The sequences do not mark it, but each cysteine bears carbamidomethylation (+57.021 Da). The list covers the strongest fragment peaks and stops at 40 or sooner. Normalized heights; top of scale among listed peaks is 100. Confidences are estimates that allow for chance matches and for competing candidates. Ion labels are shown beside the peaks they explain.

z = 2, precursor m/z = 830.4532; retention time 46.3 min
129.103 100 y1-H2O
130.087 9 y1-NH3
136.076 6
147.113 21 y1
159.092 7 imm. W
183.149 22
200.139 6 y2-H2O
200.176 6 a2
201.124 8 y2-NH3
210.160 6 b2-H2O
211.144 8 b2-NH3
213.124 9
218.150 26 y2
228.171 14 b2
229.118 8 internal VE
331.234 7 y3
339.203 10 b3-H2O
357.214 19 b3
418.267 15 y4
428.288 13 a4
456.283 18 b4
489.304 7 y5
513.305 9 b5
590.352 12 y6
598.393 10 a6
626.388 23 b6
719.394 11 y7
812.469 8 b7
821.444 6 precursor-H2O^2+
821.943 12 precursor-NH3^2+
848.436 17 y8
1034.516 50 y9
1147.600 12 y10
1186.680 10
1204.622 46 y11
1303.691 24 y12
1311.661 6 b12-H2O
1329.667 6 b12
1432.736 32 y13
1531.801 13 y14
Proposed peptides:
#1 KVEVGIWEETASLAK | 99%
Modifications: none; From protein: Amino acid carrier protein (GPY51_01330, A0A6L9JMD0); Location: 465-479; Observed mass: 1658.892 Da

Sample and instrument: The sample was taken from Photorhabdus laumondii. The digesting enzyme was trypsin. Note that the instrument was Q Exactive.